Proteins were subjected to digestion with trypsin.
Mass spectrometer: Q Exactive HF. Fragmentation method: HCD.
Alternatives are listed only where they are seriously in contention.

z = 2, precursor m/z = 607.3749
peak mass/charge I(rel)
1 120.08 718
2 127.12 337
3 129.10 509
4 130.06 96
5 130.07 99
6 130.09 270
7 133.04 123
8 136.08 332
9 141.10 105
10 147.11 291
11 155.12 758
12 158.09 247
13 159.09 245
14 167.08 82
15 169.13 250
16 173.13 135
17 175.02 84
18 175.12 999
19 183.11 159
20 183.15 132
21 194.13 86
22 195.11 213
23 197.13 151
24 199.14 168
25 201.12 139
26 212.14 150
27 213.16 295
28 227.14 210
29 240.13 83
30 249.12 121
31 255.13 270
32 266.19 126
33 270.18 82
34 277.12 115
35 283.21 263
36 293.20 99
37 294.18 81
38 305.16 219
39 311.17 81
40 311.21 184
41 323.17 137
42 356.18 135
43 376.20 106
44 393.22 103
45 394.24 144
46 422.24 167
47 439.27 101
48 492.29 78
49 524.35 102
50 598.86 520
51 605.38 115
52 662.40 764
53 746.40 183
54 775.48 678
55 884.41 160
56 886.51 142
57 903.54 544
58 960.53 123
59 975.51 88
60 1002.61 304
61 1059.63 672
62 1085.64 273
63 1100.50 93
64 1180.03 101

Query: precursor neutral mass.
1212.735 Da, found by subtracting 1.00728 from the m/z and multiplying the difference by 2.

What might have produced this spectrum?
[Delta:H(2)C(2)]-KGVQLGLVAFR, fairly high

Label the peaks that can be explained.
175.12 y1
662.40 y6
155.12 b1
120.08 imm F
775.48 y7
1059.63 y10
903.54 y8
598.86 prec-NH3^2+
127.12 a1
1002.61 y9
213.16 LV internal
283.21 a3
158.09 y1-NH3
305.16 y2-NH3
195.11 b2-NH3
311.21 b3
422.24 b4-NH3
212.14 b2
886.51 y8-NH3
605.38 y5
376.20 y3-NH3
393.22 y3
439.27 b4
293.20 b3-H2O
194.13 b2-H2O
270.18 GLV internal
294.18 b3-NH3
492.29 y4